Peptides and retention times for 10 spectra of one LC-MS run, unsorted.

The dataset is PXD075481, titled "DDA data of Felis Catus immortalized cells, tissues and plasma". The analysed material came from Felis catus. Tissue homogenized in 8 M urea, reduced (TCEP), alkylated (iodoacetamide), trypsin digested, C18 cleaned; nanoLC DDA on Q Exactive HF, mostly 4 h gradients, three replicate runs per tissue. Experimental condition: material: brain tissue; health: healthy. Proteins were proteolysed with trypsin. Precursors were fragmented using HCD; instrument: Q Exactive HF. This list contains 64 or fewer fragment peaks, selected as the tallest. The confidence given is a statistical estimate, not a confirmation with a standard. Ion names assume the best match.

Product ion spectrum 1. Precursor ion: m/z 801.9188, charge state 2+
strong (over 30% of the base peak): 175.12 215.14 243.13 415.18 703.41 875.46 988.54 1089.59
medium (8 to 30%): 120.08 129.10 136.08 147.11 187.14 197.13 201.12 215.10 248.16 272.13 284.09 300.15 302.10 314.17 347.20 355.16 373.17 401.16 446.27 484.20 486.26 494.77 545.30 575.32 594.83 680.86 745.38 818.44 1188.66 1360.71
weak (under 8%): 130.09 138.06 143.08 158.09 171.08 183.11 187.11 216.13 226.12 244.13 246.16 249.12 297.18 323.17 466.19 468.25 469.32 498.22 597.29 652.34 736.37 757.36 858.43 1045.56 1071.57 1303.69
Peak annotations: {"875.46": "y8", "1089.59": "y10", "215.14": "a2", "988.54": "y9", "703.41": "y6", "243.13": "b2", "415.18": "b4", "175.12": "y1", "1360.71": "y13", "302.10": "EGD internal", "545.30": "y10(2+)", "355.16": "DKE-18 internal", "680.86": "y13(2+)", "446.27": "y4", "1188.66": "y11", "373.17": "DKE internal", "594.83": "y11(2+)", "347.20": "y3", "818.44": "y7", "486.26": "y9-17(2+)", "575.32": "y5", "284.09": "EGD-18 internal", "494.77": "y9(2+)", "272.13": "GDV internal", "300.15": "b3", "401.16": "EGDV internal", "745.38": "y14(2+)", "201.12": "VT internal", "215.10": "DV internal", "244.13": "DK internal", "183.11": "VT-18 internal", "187.11": "DV-28 internal", "597.29": "b6-18", "652.34": "y12(2+)", "1303.69": "y12", "246.16": "y2", "158.09": "y1-17", "736.37": "y14-18(2+)", "216.13": "DK-28 internal", "1071.57": "y10-18", "858.43": "y8-17"}
Possible sequences: {"LEGDVTLGDKEVTAR": 0.99}
Recorded at 25.9 min

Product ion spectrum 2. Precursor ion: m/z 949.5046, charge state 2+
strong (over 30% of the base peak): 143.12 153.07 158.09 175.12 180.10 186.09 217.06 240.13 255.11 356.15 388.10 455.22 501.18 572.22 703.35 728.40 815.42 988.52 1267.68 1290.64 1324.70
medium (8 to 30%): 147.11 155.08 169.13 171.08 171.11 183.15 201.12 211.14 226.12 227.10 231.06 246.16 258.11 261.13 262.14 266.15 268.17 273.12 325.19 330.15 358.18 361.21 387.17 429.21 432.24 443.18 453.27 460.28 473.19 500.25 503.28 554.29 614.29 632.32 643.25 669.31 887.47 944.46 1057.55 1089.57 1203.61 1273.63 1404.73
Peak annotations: {"815.42": "y7", "186.09": "b2", "1324.70": "y12", "356.15": "EPE internal", "1267.68": "y11", "455.22": "PEEV internal", "158.09": "a2", "255.11": "b3-18", "944.46": "y8", "1057.55": "y9", "554.29": "PEEVV internal", "147.11": "y1", "361.21": "y3", "669.31": "PEEVVD internal", "273.12": "b3", "262.14": "y2", "460.28": "y4", "453.27": "PILE internal", "268.17": "LGP internal"}
Possible sequences: {"NASTSLGPILEPEEVVDK": 0.99}
Recorded at 44.1 min

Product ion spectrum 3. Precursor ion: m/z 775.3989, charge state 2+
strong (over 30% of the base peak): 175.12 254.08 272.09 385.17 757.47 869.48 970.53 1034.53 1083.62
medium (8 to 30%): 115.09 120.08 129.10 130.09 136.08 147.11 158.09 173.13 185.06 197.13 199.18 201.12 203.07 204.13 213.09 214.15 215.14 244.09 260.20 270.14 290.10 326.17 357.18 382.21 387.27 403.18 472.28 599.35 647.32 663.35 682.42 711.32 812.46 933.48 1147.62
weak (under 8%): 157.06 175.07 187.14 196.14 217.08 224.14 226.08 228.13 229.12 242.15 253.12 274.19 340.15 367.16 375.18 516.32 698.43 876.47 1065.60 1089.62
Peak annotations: {"272.09": "b3-18", "970.53": "y9-64", "869.48": "y8-64", "1034.53": "y9", "1083.62": "y10-64", "175.12": "y1", "385.17": "b4-18", "290.10": "b3", "933.48": "y8", "1147.62": "y10", "185.06": "b2-18", "403.18": "b4", "203.07": "b2", "387.27": "y3", "812.46": "y7-64", "663.35": "y5", "158.09": "y1-17", "599.35": "y5-64", "274.19": "y2", "175.07": "a2", "876.47": "y7"}
Possible sequences: {"DSSLLTGNVM[Oxidation]ELVR": 0.99}
Recorded at 46.3 min

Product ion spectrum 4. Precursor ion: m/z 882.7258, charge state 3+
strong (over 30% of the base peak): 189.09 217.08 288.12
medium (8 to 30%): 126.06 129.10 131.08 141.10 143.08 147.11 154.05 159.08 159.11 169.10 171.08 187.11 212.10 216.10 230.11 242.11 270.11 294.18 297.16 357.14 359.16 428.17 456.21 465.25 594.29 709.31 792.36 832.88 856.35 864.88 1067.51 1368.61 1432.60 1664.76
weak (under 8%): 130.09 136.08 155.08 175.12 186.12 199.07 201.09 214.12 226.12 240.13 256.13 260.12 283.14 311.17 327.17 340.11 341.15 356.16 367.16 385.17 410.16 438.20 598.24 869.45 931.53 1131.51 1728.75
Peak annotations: {"217.08": "b2", "288.12": "b3", "189.09": "a2", "129.10": "y1-18", "297.16": "PAQ internal", "212.10": "NP internal", "159.08": "AS internal", "1368.61": "y12-64", "169.10": "PA internal", "594.29": "y5", "832.88": "y15-64(2+)", "864.88": "y15(2+)", "294.18": "y2", "465.25": "y4", "143.08": "AA internal", "187.11": "SV internal", "216.10": "TN internal", "270.11": "b3-18", "1664.76": "y15-64", "147.11": "y1", "792.36": "y7-64", "1067.51": "y9-64", "159.11": "SV-28 internal", "230.11": "AAS internal", "856.35": "y7", "141.10": "PA-28 internal", "709.31": "y6", "131.08": "AS-28 internal", "359.16": "b4", "1432.60": "y12", "598.24": "PAQGED internal", "199.07": "b2-18", "341.15": "b4-18", "1131.51": "y9", "283.14": "NPA internal", "130.09": "y1-17", "260.12": "a3", "201.09": "EA internal", "1728.75": "y15"}
Possible sequences: {"SEAASVSATNPAQGEDFKM[Oxidation]DEGNFK": 0.99}
Recorded at 28.4 min

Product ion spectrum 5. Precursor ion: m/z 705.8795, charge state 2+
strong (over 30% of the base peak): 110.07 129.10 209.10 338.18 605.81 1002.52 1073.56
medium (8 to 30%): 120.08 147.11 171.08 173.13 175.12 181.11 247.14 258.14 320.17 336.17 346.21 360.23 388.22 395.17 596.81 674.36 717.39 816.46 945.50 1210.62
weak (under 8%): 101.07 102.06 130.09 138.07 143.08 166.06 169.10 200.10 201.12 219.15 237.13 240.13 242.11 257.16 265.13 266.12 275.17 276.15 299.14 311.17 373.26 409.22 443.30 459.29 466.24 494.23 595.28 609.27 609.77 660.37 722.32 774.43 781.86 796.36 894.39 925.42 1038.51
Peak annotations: {"110.07": "imm(H)", "1002.52": "y10", "1073.56": "y11", "338.18": "b3", "209.10": "HA internal", "605.81": "y12(2+)", "717.39": "y7", "175.12": "y1", "173.13": "a2", "816.46": "y8", "181.11": "HA-28 internal", "320.17": "b3-18", "1210.62": "y12", "596.81": "y12-18(2+)", "395.17": "HAGE internal", "945.50": "y9", "409.22": "b4", "373.26": "y3", "257.16": "y2-17", "201.12": "b2", "237.13": "VH internal", "102.06": "imm(E)", "595.28": "b6", "466.24": "b5", "266.12": "HAG internal", "660.37": "y6"}
Possible sequences: {"TVHAGEVGSAEVVR": 0.99}
Recorded at 19.8 min

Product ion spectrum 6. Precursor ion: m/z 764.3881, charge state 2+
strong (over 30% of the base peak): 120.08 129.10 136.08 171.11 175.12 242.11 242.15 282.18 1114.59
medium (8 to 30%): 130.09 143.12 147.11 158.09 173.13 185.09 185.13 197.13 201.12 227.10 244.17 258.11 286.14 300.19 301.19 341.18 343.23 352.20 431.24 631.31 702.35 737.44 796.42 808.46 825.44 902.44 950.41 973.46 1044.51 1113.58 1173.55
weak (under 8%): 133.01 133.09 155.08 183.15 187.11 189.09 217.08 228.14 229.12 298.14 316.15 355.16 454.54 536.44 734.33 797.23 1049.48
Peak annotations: {"175.12": "y1", "242.15": "b3", "171.11": "b2", "1173.55": "y13", "902.44": "y10", "143.12": "a2", "702.35": "y8", "973.46": "y11", "1044.51": "y12", "431.24": "y5", "631.31": "y7", "158.09": "y1-17"}
Possible sequences: {"VAALEAAAEAAEAAGGR": 0.99}
Recorded at 101.3 min

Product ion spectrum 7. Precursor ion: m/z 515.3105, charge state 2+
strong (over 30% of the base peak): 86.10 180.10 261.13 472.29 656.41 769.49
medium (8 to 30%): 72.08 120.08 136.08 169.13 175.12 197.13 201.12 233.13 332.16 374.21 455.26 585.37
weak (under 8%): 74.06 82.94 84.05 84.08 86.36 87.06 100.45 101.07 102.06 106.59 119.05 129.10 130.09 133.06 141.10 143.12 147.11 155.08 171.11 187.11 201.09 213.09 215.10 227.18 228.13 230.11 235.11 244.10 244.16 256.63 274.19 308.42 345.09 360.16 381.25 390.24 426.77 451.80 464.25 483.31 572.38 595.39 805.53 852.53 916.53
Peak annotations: {"86.10": "imm(L/I)", "769.49": "y7", "472.29": "y4", "656.41": "y6", "261.13": "b2", "175.12": "y1", "72.08": "imm(V)", "455.26": "y4-17", "585.37": "y5", "197.13": "b2-64", "233.13": "a2", "332.16": "M[Oxidation]LA internal", "201.12": "TV internal", "374.21": "b3", "74.06": "imm(T)", "852.53": "y8-64", "228.13": "y4-17(2+)", "483.31": "precursor-64(2+)", "916.53": "y8", "274.19": "y2"}
Possible sequences: {"IM[Oxidation]LALPTVR": 0.99}
Recorded at 37.9 min

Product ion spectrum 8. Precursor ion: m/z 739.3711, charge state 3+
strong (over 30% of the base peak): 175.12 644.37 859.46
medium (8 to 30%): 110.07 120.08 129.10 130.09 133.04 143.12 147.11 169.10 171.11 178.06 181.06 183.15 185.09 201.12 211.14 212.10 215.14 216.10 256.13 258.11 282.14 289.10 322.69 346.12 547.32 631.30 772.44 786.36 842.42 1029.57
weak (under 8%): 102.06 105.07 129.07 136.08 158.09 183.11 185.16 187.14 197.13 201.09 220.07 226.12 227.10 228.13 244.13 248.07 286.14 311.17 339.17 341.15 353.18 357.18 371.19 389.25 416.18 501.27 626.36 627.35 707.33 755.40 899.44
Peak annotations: {"644.37": "y6", "175.12": "y1", "859.46": "y8", "133.04": "imm(C(cam))", "547.32": "y5", "216.10": "SQ internal", "171.11": "b2", "201.12": "LS internal", "772.44": "y7", "1029.57": "y10", "322.69": "y6(2+)", "289.10": "C[Carbamidomethyl]Q internal", "143.12": "a2", "786.36": "b8", "346.12": "C[Carbamidomethyl]QG internal", "185.09": "PS internal", "258.11": "QE internal", "215.14": "TL internal", "256.13": "PSA internal", "226.12": "QP internal", "371.19": "QEL internal", "286.14": "b3", "353.18": "QEL-18 internal", "244.13": "SGV internal", "389.25": "y3", "755.40": "y7-17", "187.14": "TL-28 internal", "197.13": "TL-18 internal", "357.18": "VQE internal", "158.09": "y1-17", "102.06": "imm(E)", "626.36": "y6-18", "183.11": "LS-18 internal", "627.35": "y6-17", "339.17": "VQE-18 internal", "228.13": "VQ internal"}
Possible sequences: {"LGDSGVQELC[Carbamidomethyl]QGLSQPSATLR": 0.99}
Recorded at 43.4 min

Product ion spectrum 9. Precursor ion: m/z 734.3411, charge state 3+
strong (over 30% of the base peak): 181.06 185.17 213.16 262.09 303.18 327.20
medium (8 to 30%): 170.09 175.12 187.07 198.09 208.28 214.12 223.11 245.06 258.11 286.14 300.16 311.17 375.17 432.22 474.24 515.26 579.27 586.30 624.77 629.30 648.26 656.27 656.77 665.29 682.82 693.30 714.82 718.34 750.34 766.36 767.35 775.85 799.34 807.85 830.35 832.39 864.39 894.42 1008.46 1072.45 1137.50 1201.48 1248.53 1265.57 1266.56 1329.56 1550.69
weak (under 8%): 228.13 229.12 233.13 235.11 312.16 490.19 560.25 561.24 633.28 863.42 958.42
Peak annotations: {"185.17": "a2", "262.09": "NM[Oxidation] internal", "213.16": "b2", "327.20": "b3", "303.18": "y2", "175.12": "y1", "629.30": "y5-64", "693.30": "y5", "830.35": "y6", "807.85": "y13(2+)", "766.36": "y6-64", "656.77": "y10-17(2+)", "1008.46": "y8-64", "750.34": "y12(2+)", "714.82": "y11(2+)", "300.16": "LDA internal", "1329.56": "y10", "775.85": "y13-64(2+)", "1072.45": "y8", "474.24": "b4", "515.26": "y4-64", "864.39": "y14(2+)", "832.39": "y14-64(2+)", "1137.50": "y9-64", "799.34": "y13-17(2+)", "432.22": "y3", "375.17": "NM[Oxidation]L internal", "656.27": "y10-18(2+)", "894.42": "y7-64", "665.29": "y10(2+)", "718.34": "y12-64(2+)", "214.12": "VN internal", "187.07": "DA internal", "682.82": "y11-64(2+)", "1550.69": "y13-64", "579.27": "y4", "258.11": "QE internal", "561.24": "y4-18", "229.12": "LD internal", "490.19": "NM[Oxidation]LD internal", "228.13": "VQ internal", "958.42": "y7", "633.28": "y10-64(2+)"}
Possible sequences: {"LVNM[Oxidation]LDAVQENQHNM[Oxidation]EQR": 0.99}
Recorded at 23.9 min

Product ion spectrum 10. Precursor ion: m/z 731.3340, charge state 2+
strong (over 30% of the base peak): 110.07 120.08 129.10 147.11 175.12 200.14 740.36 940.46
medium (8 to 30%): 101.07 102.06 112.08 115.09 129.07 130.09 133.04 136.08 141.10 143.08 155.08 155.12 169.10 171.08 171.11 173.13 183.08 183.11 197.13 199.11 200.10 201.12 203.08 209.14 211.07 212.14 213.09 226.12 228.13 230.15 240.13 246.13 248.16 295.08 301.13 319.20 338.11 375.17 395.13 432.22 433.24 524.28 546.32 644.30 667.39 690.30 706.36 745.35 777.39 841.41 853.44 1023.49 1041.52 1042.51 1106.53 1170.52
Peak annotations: {"129.10": "y1-18", "200.14": "a2", "147.11": "y1", "940.46": "y8", "228.13": "b2", "136.08": "imm(Y)", "777.39": "y7", "706.36": "y6", "133.04": "imm(C(cam))", "130.09": "y1-17", "433.24": "y4", "248.16": "y2", "1023.49": "y9-64", "230.15": "y2-18", "375.17": "b3", "319.20": "y3", "546.32": "y5", "1170.52": "y10-64"}
Possible sequences: {"NIM[Oxidation]M[Oxidation]YAC[Carbamidomethyl]INATK": 0.99}
Recorded at 27.5 min